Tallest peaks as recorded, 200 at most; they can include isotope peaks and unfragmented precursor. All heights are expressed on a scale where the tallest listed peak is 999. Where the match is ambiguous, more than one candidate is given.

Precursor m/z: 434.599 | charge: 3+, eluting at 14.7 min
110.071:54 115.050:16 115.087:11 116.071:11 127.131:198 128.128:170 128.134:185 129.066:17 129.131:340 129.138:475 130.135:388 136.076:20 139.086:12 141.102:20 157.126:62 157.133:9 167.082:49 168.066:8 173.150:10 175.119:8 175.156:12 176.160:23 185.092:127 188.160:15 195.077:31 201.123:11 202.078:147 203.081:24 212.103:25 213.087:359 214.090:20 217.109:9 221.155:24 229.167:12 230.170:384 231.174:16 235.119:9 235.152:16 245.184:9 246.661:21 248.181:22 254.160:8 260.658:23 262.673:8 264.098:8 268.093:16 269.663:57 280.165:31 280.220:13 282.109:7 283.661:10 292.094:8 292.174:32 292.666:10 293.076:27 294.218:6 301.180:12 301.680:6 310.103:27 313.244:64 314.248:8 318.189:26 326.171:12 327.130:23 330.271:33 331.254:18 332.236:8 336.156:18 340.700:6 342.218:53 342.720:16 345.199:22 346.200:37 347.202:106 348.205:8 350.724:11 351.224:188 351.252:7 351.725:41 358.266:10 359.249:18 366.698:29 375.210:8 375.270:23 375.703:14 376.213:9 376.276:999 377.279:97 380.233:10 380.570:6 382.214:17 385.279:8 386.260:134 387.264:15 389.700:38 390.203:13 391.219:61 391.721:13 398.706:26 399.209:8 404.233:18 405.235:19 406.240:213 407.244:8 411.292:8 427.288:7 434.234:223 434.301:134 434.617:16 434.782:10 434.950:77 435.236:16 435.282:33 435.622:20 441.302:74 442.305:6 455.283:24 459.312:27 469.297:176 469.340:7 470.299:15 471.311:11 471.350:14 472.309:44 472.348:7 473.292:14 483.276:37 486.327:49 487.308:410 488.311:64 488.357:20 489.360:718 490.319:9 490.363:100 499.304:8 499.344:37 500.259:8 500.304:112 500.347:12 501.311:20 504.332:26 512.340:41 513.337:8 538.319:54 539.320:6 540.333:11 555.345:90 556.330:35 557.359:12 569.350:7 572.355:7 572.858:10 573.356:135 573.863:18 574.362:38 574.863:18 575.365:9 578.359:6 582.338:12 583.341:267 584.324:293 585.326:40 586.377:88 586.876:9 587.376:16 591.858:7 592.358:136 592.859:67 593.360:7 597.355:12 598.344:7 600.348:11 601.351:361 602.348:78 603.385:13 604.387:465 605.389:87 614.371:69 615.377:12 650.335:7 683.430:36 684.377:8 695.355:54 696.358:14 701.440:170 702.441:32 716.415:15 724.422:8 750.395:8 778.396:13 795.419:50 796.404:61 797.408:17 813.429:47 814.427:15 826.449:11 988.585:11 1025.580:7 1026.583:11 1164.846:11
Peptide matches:
1. EK(tmt)NPDIK(tmt) (confidence 0.98)
Formula: C52[13C]8H102N12[15N]2O17; Bond coverage: 5 of 6
Ion assignments: 127.131 -> reporter, 128.128 -> reporter, 128.134 -> reporter, 129.131 -> reporter, 129.138 -> reporter, 130.135 -> reporter, 185.092 -> int PD-CO, 212.103 -> int NP, 213.087 -> int PD, 214.090 -> int PD M+1, 230.170 -> intact tag, 231.174 -> intact tag M+1, 235.152 -> b2-H2O++, 245.184 -> y2++, 292.174 -> b3-H2O++, 292.666 -> b3-NH3++, 301.180 -> b3++, 301.680 -> b3++ M+1, 326.171 -> int PDI, 327.130 -> int NPD, 340.700 -> b4-H2O++, 342.218 -> y4-H2O++, 342.720 -> y4-H2O++ M+1, 351.224 -> y4++, 351.725 -> y4++ M+1, 358.266 -> y1-H2O, 359.249 -> y1-NH3, 376.276 -> y1, 377.279 -> y1 M+1, 398.706 -> b5-NH3++, 399.209 -> b5-NH3++ M+1, 459.312 -> a2, 469.297 -> b2-H2O, 470.299 -> b2-H2O M+1, 471.350 -> y2-H2O, 472.309 -> int K(tmt)N, 487.308 -> b2, 488.311 -> b2 M+1, 489.360 -> y2, 490.363 -> y2 M+1, 573.356 -> a3, 574.362 -> a3 M+1, 575.365 -> a3 M+2, 578.359 -> y6-NH3++, 583.341 -> b3-H2O, 584.324 -> b3-NH3, 585.326 -> b3-NH3 M+1, 586.377 -> y3-H2O, 587.376 -> y3-H2O M+1, 601.351 -> b3, 604.387 -> y3, 605.389 -> y3 M+1, 683.430 -> y4-H2O, 701.440 -> y4, 702.441 -> y4 M+1, 795.419 -> b5-H2O, 796.404 -> b5-NH3, 797.408 -> b5-NH3 M+1, 813.429 -> b5, 814.427 -> b5 M+1

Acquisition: The sample was taken from Chryseobacterium sp. P567. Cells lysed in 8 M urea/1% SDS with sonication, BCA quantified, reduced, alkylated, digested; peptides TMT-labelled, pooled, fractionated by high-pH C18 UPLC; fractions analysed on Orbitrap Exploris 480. Conditions of this sample: strain: WX1; material: cells; time: 24 h; medium: doxycycline degradation medium. For digestion, trypsin was used. Mass spectrometer Orbitrap Exploris 480, fragmentation HCD.